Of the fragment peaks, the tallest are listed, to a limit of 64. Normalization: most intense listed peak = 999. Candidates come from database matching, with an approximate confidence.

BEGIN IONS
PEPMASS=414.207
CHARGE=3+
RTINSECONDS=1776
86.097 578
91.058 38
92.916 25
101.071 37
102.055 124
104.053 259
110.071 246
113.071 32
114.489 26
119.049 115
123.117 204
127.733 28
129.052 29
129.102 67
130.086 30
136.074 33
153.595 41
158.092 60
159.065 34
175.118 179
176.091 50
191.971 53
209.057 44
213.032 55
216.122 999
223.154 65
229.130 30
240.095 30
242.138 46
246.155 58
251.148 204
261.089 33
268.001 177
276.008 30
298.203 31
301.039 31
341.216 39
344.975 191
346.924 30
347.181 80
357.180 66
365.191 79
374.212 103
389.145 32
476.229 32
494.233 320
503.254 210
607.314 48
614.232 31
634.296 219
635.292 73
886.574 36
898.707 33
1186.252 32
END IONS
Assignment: HLNELMEQAR, probability 0.99
Mods: none
Formula: C51H85N17O17S
Intensity explained: 51%
Bonds covered: 8 of 9
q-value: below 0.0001
Species: Nitrospira moscoviensis
Annotation: {"y1": 175.12, "y2": 246.16, "y3": 374.21, "y4": 503.25, "y5": 634.30, "b2": 251.15, "b3": 365.19, "b4": 494.23, "b5": 607.31, "y1-NH3": 158.09, "y2-NH3": 229.13, "b3-H2O": 347.18, "a2": 223.15, "internal ME": 261.09, "internal MEQ": 389.15, "Imm-L/I": 86.10, "Imm-Q": 101.07, "Imm-E": 102.06, "Imm-M": 104.05, "Imm-H": 110.07}

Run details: Sample source (organism): Nitrospira moscoviensis. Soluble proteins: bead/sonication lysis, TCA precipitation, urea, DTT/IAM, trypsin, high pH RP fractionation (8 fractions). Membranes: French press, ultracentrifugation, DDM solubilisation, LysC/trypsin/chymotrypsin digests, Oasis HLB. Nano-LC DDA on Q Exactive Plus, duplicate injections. Experimental condition: run type: fraction series; strain: M-1; genome: NZ_CP011801.1; material: cells; medium: NOB mineral salts medium with nitrite; setting: membrane bioreactor, steady state; extract: soluble protein fraction, high pH reversed-phase fractionated; fraction: high pH fraction 8. Digestion of the proteins employed trypsin.